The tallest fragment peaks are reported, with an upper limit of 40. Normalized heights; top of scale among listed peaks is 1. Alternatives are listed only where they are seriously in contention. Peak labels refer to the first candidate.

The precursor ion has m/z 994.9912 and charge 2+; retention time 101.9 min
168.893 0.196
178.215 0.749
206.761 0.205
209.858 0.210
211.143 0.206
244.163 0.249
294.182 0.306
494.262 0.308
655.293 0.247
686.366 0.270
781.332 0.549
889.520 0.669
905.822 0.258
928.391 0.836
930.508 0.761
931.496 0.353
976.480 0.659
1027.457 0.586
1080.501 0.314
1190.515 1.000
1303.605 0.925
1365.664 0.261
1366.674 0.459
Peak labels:
928.391,y7
1027.457,y8
1190.515,y9
1303.605,y10
686.366,b6
Candidates, best first:
1) ITKDEVLYVFPSDFC[Carbamidomethyl]R | highly likely, 90%
PTMs: carbamidomethylation on C15
Formula: C91H137N21O27S
Backbone bonds with an ion: 4 of 15
Protein match: Lysosome membrane protein 2 (SCARB2, Q14108)
Residues: 260-275
Peptide ends: one end was not made by the enzyme
Order not shown by the fragments: I1-V6, F10-R16

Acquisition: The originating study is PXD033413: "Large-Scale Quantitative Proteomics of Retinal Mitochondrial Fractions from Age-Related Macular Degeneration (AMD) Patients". Biological source: Homo sapiens. Recorded for this sample: material: retinal pigment epithelium, organelle-enriched fraction; clinical group: early AMD (Minnesota Grading System stage 2). The enzyme used for digestion was trypsin. Instrument for these spectra: Orbitrap Fusion Lumos.